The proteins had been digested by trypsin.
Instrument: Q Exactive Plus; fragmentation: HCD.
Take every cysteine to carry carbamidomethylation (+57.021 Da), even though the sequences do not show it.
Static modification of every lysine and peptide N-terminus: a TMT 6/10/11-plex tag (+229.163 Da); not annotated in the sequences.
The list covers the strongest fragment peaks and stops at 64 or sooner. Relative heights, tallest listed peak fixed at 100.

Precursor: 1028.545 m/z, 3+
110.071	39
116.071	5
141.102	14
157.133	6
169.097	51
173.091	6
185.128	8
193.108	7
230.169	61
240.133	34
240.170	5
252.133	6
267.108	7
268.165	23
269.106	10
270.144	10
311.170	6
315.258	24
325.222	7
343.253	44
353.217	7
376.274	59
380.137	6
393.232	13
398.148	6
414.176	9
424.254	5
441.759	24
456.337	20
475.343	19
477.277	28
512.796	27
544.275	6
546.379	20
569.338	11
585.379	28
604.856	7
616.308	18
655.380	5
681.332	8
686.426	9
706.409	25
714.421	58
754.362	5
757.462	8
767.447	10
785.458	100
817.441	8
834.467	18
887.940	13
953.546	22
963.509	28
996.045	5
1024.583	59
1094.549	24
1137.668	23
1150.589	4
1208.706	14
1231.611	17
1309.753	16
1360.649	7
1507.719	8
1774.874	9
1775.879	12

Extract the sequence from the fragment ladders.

The precursor ion (m/z 1028.545, charge 3+) has a neutral mass of 3082.613 Da.

y ladder as read from the C-terminus, with water plus a proton (19.018) as the base:
y1 376.274: +357.256 = K(+229.16)
y2 475.343: +99.069 = V
y3 546.379: +71.036 = A
y4 706.409: +160.030 = C(+57.02)
y5 834.467: +128.058 = Q
y6 963.509: +129.042 = E
y7 1094.549: +131.040 = M
y8 1231.611: +137.062 = H
y9 1360.649: +129.038 = E
y10 1507.719: +147.070 = F
y ion 1774.874: +267.155 = residues not identified by this step
The last y ion falls 1308.75 short of MH+, which corresponds to residues not identified by this step

For the b series, read from the N-terminus and start from a proton (1.007):
b1 343.253: +342.246 = L/I with the terminal +229.16
b2 456.337: +113.084 = L/I
b3 585.379: +129.042 = E
b4 714.421: +129.042 = E
b5 785.458: +71.037 = A
b7 953.546: +168.088 = possibly A + P (order not shown)
b8 1024.583: +71.037 = A
b9 1137.668: +113.085 = L/I
b10 1208.706: +71.038 = A
b11 1309.753: +101.047 = T

Result: LLEEA<gap 168.088>ALAT<gap 267.155>FEHMEQCAVK, incomplete where a mass is shown. Leu and Ile weigh the same, so both are written L.

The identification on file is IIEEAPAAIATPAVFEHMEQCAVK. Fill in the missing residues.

168.088: PA, 168.090 by calculation
267.155: PAV, 267.158 by calculation
The whole peptide comes to 3082.624 Da, against 3082.613 measured.

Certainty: 99%
Assignments: {"y1+": 376.274, "y2+": 475.343, "y3+": 546.379, "y4+": 706.409, "y5+": 834.467, "y6+": 963.509, "y7+": 1094.549, "y8+": 1231.611, "y8++": 616.308, "y9+": 1360.649, "y10+": 1507.719, "y10++": 754.362, "y13+": 1774.874, "y13++": 887.940, "b1+": 343.253, "b2+": 456.337, "b3+": 585.379, "b4+": 714.421, "b5+": 785.458, "b7+": 953.546, "b8+": 1024.583, "b9+": 1137.668, "b10+": 1208.706, "b11+": 1309.753, "y5-NH3+": 817.441, "b5-H2O+": 767.447, "a1+": 315.258, "a4+": 686.426, "a5+": 757.462, "internal-AP-CO": 141.102, "internal-AI-CO": 157.133, "internal-AP": 169.097, "internal-AT": 173.091, "internal-AI": 185.128, "internal-APA": 240.133, "internal-ATP-H2O": 252.133, "internal-EH": 267.108, "internal-PAV": 268.165, "internal-HM": 269.106, "internal-ATP": 270.144, "internal-APAA": 311.170, "internal-PAAI": 353.217, "internal-EHM-H2O": 380.137, "internal-EHM": 398.148, "internal-FEH": 414.176, "internal-PAAIA": 424.254, "internal-PAVFE": 544.275, "internal-PAVFEH": 681.332, "immonium H": 110.071, "intact tag": 230.169, "y13+ isotope": 1775.879}